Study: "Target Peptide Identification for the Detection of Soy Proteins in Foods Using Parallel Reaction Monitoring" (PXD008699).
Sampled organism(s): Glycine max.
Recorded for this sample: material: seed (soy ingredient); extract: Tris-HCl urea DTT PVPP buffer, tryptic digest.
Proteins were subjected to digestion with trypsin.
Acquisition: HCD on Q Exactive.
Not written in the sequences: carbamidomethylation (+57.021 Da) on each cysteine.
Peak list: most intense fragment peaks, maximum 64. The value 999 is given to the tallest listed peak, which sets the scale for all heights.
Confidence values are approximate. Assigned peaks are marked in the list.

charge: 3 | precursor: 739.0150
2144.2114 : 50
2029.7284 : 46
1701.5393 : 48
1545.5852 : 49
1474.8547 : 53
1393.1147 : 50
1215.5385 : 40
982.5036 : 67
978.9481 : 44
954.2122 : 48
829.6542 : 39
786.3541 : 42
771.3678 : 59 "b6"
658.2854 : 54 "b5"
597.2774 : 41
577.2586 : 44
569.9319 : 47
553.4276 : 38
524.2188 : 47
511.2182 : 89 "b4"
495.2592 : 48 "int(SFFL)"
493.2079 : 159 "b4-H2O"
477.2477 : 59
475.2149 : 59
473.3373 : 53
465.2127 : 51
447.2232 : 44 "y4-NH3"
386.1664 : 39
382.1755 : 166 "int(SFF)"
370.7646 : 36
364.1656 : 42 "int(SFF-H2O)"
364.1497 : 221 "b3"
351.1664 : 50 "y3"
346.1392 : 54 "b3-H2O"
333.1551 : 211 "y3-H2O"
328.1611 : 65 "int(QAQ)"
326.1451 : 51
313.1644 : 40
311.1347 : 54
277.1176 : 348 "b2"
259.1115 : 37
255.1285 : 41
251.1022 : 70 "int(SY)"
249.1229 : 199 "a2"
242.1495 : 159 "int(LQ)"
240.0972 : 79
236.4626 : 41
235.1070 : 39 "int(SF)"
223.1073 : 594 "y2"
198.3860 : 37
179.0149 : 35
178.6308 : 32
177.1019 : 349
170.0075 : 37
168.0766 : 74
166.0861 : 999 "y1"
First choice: FESFFLSSTQAQQSYLQGF [probable]
Modified residues: none | Chemical formula: C103H143N23O32 | Calculated monoisotopic mass: 2214.0269 Da | Mass error: -1.7 ppm | Intensity explained: 65% | Bond coverage: 8 of 18 | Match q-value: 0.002 | Precursor neutral mass: 2214.023 Da | Residues the ladder does not order: F1-E2, S7-L16